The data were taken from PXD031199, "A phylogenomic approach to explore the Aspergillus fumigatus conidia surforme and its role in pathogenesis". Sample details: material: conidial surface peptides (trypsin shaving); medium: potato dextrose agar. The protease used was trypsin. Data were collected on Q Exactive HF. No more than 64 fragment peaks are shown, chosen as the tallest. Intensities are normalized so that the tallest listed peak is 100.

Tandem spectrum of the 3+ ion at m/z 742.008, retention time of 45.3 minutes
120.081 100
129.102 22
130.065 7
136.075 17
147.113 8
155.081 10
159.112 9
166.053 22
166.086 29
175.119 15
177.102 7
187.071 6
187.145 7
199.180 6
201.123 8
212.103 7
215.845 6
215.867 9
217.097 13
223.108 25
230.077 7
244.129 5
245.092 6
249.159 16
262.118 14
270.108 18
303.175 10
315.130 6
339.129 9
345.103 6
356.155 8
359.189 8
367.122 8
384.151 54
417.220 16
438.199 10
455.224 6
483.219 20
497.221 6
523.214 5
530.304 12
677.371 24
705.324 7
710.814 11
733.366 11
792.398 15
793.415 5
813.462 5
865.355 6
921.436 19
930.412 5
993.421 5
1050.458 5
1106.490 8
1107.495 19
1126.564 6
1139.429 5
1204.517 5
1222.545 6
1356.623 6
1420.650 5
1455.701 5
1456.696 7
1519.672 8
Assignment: SVEM[Oxidation]HHQQLQEGVPGDNVGF, probability 80%; or something unlisted, probability 20%
Fragment assignments:
120.081 → Imm-F
384.151 → int. PGDN
166.086 → y1+
223.108 → y2+
483.219 → int. PGDNV
270.108 → int. PGD
710.814 → b12++
159.112 → a2+
1519.672 → b13+
1106.490 → b9+
1456.696 → b13-CH4SO+ iso1
705.324 → y7+
315.130 → int. QEG
1356.623 → b12-CH4SO+
865.355 → b7+
497.221 → b8++
1420.650 → b12+
993.421 → b8+
1455.701 → b13-CH4SO+